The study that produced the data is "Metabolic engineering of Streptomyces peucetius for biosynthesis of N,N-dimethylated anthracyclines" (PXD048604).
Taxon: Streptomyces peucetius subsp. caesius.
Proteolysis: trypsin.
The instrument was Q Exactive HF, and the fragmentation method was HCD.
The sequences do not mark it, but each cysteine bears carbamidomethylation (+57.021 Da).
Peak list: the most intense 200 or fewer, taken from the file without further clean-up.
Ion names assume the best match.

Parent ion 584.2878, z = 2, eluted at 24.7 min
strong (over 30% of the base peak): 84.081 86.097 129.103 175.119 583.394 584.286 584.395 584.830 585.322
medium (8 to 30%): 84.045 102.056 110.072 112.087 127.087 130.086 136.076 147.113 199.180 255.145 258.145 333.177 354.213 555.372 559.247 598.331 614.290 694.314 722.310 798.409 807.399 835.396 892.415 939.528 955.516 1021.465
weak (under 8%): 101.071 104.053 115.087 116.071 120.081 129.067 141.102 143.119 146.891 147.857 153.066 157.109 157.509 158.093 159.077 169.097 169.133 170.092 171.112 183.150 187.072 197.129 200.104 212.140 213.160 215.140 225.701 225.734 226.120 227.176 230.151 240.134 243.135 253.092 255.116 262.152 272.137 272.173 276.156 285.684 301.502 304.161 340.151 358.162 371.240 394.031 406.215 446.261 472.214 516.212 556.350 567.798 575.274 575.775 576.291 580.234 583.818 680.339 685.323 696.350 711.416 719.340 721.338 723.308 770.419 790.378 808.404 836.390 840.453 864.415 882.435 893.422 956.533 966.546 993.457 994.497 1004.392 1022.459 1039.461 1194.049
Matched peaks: 147.113 is y1; 276.156 is y2; 333.177 is y3; 446.261 is y4; 696.350 is y6; 272.137 is b2; 472.214 is b4; 559.247 is b5; 722.310 is b6; 835.396 is b7; 892.415 is b8; 1021.465 is b9; 129.103 is y1-H2O; 130.086 is y1-NH3; 258.145 is y2-H2O; 993.457 is y9-H2O; 694.314 is a6; 807.399 is a7; 864.415 is a8; 575.274 is p-H2O²⁺; 584.286 is p²⁺; 84.045 is E-H2O immonium; 84.081 is K-NH3 immonium; 86.097 is L/I immonium; 102.056 is E immonium; 112.087 is R-NH3 immonium; 136.076 is Y immonium; 575.775 is p-H2O²⁺ iso1; 723.308 is b6 iso1; 808.404 is a7 iso1; 893.422 is b8 iso1
Top candidate: RDAESYLGEK
P(correct): 0.99
Modifications: none
Formula: C49H78N14O19
Share of listed intensity explained: 41%
Stretches of unproven order: R1-D2, A3-E4